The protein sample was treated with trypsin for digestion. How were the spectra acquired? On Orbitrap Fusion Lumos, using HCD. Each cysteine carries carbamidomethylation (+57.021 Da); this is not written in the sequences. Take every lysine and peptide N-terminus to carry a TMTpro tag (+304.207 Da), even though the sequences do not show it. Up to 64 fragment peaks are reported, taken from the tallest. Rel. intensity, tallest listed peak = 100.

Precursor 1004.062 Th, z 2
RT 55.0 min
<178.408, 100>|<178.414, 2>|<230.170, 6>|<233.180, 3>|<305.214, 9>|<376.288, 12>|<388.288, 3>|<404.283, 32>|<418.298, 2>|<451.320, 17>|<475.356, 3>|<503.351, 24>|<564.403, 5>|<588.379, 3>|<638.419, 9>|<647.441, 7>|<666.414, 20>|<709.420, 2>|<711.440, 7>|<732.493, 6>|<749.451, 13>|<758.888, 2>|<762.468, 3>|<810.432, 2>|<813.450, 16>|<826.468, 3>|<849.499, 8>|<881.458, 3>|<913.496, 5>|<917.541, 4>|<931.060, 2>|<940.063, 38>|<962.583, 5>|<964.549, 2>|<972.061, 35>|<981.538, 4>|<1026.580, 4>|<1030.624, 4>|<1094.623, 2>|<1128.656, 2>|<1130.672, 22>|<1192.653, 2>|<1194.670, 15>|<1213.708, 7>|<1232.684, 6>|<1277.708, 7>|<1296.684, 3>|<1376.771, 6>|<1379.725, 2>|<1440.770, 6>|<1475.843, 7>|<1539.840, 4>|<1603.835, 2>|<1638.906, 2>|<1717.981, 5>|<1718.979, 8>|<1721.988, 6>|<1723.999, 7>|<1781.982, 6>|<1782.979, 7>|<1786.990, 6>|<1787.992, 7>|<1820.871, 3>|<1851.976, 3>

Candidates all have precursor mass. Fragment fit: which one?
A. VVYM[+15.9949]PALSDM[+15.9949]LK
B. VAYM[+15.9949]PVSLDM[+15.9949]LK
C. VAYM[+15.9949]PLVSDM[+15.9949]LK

VVYM[+15.9949]PALSDM[+15.9949]LK (A).

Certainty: 0.99
Peak assignments:
972.061,precursor-64^2+
404.283,b1
503.351,b2
1130.672,y8-64
666.414,b3
451.320,y1
813.450,b4
1194.670,y8
749.451,b4-64
376.288,a1
305.214,whole tag
638.419,a3
849.499,y5-64
647.441,y3-64
1277.708,y9-64
711.440,y3
1440.770,y10-64
1232.684,b9-64
564.403,y2
962.583,y6-64
913.496,y5
1539.840,y11-64
917.541,b6-64
1030.624,b7-64
1026.580,y6
981.538,b6
475.356,a2
762.468,y4-64
1296.684,b9
826.468,y4
1094.623,b7
1379.725,b10-64
1603.835,y11